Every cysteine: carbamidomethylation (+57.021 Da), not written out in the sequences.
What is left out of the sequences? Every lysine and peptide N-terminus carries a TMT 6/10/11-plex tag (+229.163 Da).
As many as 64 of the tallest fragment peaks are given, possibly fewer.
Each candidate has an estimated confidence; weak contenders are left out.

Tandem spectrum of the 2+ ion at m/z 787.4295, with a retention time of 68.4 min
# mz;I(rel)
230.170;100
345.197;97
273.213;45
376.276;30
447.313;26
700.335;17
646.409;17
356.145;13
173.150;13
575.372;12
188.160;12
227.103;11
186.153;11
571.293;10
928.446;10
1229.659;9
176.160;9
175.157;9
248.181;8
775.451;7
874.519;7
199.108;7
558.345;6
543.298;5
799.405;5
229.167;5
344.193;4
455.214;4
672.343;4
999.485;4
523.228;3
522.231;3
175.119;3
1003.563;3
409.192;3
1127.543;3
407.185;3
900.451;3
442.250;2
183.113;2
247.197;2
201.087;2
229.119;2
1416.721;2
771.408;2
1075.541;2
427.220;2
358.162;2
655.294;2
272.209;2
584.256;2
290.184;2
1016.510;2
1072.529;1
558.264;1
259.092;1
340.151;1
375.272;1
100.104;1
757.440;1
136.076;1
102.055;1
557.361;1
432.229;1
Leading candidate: DPEEVEAQAK (confidence 0.99)
Matched intensity: 74% | Backbone bonds with an ion: 9 of 9 | Protein match: Small ribosomal subunit protein uS2 (EHUX00137_LOCUS29396, R1E369) | Organism: Emiliania huxleyi | Measured neutral mass: 1572.844 Da | Order taken from the database: none
Labelled peaks: Imm-E at 102.055 | int PE-CO at 199.108 | int EA at 201.087 | int PE at 227.103 | int EV at 229.119 | whole tag at 230.170 | int EE at 259.092 | int EEV-H2O at 340.151 | b1 at 345.197 | int PEE at 356.145 | int EEV at 358.162 | y1 at 376.276 | b2 at 442.250 | y2 at 447.313 | int PEEV at 455.214 | a3 at 543.298 | y3-H2O at 557.361 | y3-NH3 at 558.345 | b3 at 571.293 | y3 at 575.372 | int PEEVE at 584.256 | y4 at 646.409 | int PEEVEA at 655.294 | a4 at 672.343 | b4 at 700.335 | y5-H2O at 757.440 | a5 at 771.408 | y5 at 775.451 | b5 at 799.405 | y6 at 874.519 | a6 at 900.451 | b6 at 928.446 | b7 at 999.485 | y7 at 1003.563 | b8 at 1127.543 | y9 at 1229.659

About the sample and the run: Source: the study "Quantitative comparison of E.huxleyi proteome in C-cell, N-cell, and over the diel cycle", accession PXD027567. Organism(s): Emiliania huxleyi. Protein digestion was performed with trypsin. Measured on Q Exactive HF (HCD).